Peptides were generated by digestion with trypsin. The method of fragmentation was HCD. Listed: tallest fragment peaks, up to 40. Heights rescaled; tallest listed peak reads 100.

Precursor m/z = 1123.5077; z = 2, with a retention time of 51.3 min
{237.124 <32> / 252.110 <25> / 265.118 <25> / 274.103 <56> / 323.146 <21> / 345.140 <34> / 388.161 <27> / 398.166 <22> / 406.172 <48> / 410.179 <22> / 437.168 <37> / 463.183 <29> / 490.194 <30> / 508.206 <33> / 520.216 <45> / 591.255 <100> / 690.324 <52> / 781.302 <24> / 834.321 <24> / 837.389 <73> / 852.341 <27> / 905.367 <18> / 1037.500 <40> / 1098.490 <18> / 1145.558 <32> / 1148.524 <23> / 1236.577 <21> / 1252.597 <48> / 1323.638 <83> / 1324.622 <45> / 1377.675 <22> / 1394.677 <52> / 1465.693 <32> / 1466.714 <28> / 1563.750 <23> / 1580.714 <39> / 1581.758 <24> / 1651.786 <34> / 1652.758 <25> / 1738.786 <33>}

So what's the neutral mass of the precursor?
That works out to 2245.001 Da: (m/z − 1.00728) × 2.

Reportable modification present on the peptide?
No.

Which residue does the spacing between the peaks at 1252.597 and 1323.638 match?
A residue mass of 71.037, that of alanine (A), matches the observed gap of 71.041.

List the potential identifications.
* YTGDASADAAASQSLFVANHSY, very high, 99%

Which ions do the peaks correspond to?
406.172 → y3
520.216 → y4
591.255 → y5
690.324 → y6
837.389 → y7
1037.500 → y9
1252.597 → y11
1323.638 → y12
1394.677 → y13
1465.693 → y14
1651.786 → y16
1738.786 → y17
265.118 → b2
437.168 → b4
508.206 → b5
781.302 → b8
852.341 → b9
388.161 → y3-18
490.194 → b5-18
834.321 → b9-18
905.367 → b10-18
237.124 → a2
252.110 → internal NH
274.103 → internal TGD
323.146 → internal ANH
345.140 → internal TGDA
410.179 → internal ANHS

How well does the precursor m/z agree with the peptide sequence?
Error +3.8 ppm vs. calculated m/z 1123.5035.

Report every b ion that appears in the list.
b2, b4, b5, b8 and b9.

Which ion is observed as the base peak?
The identity of the m/z 591.255 peak is y5: the last 5 residues (ANHSY), charge 1+.

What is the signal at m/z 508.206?
m/z 508.206 corresponds to b5, i.e. the first 5 residues (YTGDA), charge 1+.